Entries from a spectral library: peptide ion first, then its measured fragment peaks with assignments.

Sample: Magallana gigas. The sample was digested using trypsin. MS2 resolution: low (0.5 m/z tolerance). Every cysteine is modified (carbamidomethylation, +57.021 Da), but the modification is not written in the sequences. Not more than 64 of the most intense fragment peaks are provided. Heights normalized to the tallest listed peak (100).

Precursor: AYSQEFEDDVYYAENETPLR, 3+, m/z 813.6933
385.27 44 y3
483.05 25
486.38 30 y4
564.56 20
579.26 12 b5
615.22 18 y5
671.97 20
723.69 12
724.53 17
726.39 11 b6 or y12-18^2
729.12 51
730.12 21
737.64 18
738.50 16
754.49 11
755.97 39 b12^2
779.06 19
781.35 12
782.46 15 b13-18^2
785.23 11
787.50 20
791.56 21 b13^2
792.47 17
793.65 11
796.26 24
797.30 11
801.83 50
802.44 44
804.11 13
844.80 22
855.63 11
856.40 11
858.40 20 y7
865.04 22
902.57 34
922.63 17
929.45 18 y8
930.50 17
940.04 18
958.97 15
964.40 100
965.41 58
966.43 37
970.22 13
977.53 73 b16^2
978.34 22
986.25 11
987.36 24
1006.82 33
1007.55 19
1019.13 13 b17-18^2
1028.00 90 b17^2
1028.85 29
1085.27 13
1093.76 13
1094.59 27
1127.44 13
1133.54 23
1184.51 27 b10 or y19^2
1185.40 16
1228.50 11
1229.62 12
1347.54 26 b11
1348.51 18 b11 13C
Reliability: 99%